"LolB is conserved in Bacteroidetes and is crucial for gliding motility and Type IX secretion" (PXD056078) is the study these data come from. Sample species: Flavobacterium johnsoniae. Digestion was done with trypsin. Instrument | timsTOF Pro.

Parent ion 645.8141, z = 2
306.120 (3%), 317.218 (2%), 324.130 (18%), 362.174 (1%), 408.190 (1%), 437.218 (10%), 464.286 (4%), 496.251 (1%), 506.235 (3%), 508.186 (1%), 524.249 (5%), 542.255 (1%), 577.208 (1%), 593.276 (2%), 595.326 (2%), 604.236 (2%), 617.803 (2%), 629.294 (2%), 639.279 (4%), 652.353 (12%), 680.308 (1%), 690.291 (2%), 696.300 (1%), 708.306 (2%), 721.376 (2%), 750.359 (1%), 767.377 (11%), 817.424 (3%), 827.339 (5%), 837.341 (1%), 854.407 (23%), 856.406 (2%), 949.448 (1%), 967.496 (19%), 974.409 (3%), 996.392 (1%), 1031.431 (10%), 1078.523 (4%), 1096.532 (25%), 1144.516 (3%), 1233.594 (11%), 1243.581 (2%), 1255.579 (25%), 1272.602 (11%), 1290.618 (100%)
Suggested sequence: GHELSN(+0.98)GMFGIK [99%]
Mods: deamidation on N6 | Error: +4.8 ppm | Bonds covered: 11 of 11 | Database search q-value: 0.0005 | Protein: Large ribosomal subunit protein uL16 (rplP, A5FMZ3) | Protein positions: 24-35 | Organism: Flavobacterium johnsoniae | Measured neutral mass: 1289.614 Da
Peaks accounted for: 317.218 y3, 464.286 y4, 595.326 y5, 652.353 y6, 767.377 y7, 854.407 y8, 967.496 y9, 1096.532 y10, 1233.594 y11, 324.130 b3, 437.218 b4, 524.249 b5, 639.279 b6, 696.300 b7, 827.339 b8, 974.409 b9, 1031.431 b10, 1144.516 b11, 750.359 y7-NH3, 1078.523 y10-H2O, 306.120 b3-H2O, 506.235 b5-H2O, 496.251 a5, 1290.618 precursor